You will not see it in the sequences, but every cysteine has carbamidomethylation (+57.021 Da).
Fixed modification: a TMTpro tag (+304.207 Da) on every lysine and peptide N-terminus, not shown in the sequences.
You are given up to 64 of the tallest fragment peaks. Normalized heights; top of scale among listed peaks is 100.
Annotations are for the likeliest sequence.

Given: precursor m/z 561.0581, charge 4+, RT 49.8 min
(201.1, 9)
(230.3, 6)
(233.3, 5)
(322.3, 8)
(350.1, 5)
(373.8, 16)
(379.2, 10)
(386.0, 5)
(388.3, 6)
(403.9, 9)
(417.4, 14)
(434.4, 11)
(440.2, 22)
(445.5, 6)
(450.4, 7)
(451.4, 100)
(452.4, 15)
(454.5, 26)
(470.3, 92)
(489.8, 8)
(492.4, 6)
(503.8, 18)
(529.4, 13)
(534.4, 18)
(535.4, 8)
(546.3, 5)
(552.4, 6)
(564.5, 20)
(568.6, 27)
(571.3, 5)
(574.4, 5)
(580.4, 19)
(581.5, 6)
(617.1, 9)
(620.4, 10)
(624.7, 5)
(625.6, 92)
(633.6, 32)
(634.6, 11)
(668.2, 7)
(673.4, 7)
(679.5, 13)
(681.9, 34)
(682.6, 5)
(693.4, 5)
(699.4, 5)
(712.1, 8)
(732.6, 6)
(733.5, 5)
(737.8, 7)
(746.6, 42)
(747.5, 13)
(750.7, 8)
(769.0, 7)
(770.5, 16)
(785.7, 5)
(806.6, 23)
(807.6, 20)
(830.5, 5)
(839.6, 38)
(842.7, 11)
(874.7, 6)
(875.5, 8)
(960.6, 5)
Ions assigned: 386.0 b4²⁺ | 417.4 b8³⁺ | 434.4 b1 | 451.4 y1 | 452.4 y1 13C | 454.5 b5²⁺ | 503.8 b6²⁺ | 564.5 y2 | 568.6 b7²⁺ | 571.3 b2 | 625.6 b8²⁺ | 668.2 y9²⁺ | 679.5 y3 | 681.9 b9²⁺ | 699.4 b3 | 732.6 y4-H2O | 746.6 b10²⁺ | 750.7 y4 | 770.5 b4 | 839.6 b12²⁺
Peptide call: EHQAHVENLEADIK
Confidence in the match: 0.99
Modifications: only the fixed ones
Monoisotopic mass: 2240.2046 Da
Precursor mass error: -0.6 ppm
Protein: Golgin subfamily A member 4 (GOLGA4, Q13439)
Protein's organism: Homo sapiens
Residues the ladder does not order: none

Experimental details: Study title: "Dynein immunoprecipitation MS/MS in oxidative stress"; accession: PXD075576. Origin (species): Homo sapiens. The digestion used trypsin. Setup: Orbitrap Eclipse, HCD. Low-resolution MS/MS; allow 0.5 m/z on fragment masses.